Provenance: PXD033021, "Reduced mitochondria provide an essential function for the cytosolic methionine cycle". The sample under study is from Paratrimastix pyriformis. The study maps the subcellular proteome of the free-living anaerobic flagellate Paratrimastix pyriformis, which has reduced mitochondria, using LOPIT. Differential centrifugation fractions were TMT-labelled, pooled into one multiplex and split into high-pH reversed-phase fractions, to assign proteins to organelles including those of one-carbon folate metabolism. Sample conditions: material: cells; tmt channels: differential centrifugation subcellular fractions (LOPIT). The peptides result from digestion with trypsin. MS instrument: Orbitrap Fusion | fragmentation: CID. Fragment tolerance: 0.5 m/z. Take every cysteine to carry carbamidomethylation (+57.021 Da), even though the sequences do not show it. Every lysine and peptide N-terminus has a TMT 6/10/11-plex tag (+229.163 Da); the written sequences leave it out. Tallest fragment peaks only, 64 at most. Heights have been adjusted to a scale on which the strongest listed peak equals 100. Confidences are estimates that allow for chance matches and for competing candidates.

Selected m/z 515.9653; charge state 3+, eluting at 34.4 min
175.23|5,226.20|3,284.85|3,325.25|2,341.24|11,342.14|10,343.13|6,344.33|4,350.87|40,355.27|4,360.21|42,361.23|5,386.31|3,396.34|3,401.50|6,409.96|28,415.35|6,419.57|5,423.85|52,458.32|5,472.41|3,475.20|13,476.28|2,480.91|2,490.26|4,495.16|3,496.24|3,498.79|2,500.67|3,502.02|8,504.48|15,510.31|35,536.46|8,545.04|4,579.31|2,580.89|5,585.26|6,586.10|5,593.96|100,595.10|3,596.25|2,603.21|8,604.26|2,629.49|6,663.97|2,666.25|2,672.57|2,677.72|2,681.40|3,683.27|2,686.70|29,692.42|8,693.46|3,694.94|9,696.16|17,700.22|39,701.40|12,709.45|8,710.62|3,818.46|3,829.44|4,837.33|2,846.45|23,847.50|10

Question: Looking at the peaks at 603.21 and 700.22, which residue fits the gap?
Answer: gap=97.01; residue=proline (P); residue mass=97.05

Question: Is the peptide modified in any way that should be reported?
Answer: No modifications to list.

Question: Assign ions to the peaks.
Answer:
593.96	b8²⁺
423.85	b5²⁺
360.21	y3
350.87	y6²⁺
700.22	y6
510.31	precursor-H2O³⁺
686.70	b10²⁺
846.45	b5
475.20	y4
701.40	y6+i
847.50	b5+i
709.45	b4
603.21	y5
692.42	b4-NH3
361.23	y3+i
580.89	y10²⁺
693.46	b4-NH3+i
386.31	b1
710.62	b4+i
579.31	b3-NH3
476.28	y4+i
837.33	y7
604.26	y5+i

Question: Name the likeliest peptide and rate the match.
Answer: RPIIHPQDANR
Certainty: 0.99

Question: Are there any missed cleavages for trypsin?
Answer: No site was missed.

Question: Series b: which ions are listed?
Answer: b1, b4, b5, b8 and b10.

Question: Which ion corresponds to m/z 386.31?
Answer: m/z 386.31 = b1; the first residue (R), charge 1+.